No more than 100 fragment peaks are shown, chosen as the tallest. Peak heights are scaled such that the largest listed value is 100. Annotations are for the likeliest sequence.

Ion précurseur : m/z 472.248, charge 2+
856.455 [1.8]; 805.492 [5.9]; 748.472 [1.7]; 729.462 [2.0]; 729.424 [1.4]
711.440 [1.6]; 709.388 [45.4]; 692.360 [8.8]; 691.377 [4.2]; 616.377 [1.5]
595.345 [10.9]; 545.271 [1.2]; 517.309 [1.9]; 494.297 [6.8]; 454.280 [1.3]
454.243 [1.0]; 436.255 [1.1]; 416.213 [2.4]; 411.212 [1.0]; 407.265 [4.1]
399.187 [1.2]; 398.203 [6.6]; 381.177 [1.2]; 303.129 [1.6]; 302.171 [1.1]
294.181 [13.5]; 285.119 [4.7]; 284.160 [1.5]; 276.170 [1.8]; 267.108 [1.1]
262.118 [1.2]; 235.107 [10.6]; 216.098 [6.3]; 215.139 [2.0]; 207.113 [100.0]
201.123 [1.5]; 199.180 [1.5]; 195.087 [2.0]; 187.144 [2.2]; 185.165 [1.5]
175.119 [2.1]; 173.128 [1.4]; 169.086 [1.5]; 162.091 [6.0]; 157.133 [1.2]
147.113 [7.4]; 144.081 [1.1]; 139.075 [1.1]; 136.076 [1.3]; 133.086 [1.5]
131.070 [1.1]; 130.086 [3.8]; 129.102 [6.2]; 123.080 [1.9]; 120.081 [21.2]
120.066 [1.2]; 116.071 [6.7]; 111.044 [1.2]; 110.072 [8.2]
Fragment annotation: 147.113: y1 +K; 294.181: y2 +F; 407.265: y3 +L; 494.297: y4 +S; 595.345: y5 +T; 709.388: y6 +N; 856.455: y7 +F; 235.107: b2 +SF; 129.102: y1-18; 130.086: y1-17; 276.170: y2-18; 691.377: y6-18; 692.360: y6-17; 207.113: a2; 173.128: internal SL-28; 201.123: internal SL; 216.098: internal NT; 262.118: internal FN; 284.160: internal TSL-18; 285.119: internal NTS-18; 302.171: internal TSL; 303.129: internal NTS; 416.213: internal NTSL; 120.081: F immonium
Best hit: SFNTSLFK - 0.99
Elemental formula: C44H66N10O13
Share of listed intensity explained: 78%
Cleavages seen: 7 of 7
Measured neutral mass: 942.481 Da
Residues whose order the peaks leave open: none

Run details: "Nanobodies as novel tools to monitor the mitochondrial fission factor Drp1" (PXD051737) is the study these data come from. Sample origin: Homo sapiens. Experimental condition: strain: U2OS; material: cell lysate pull-down (bound fraction); extract: nanotrap immunoprecipitation. Enzyme: trypsin. MS instrument: Q Exactive HF. Where isotope peaks gave a fragment's charge, it was converted to its singly charged m/z.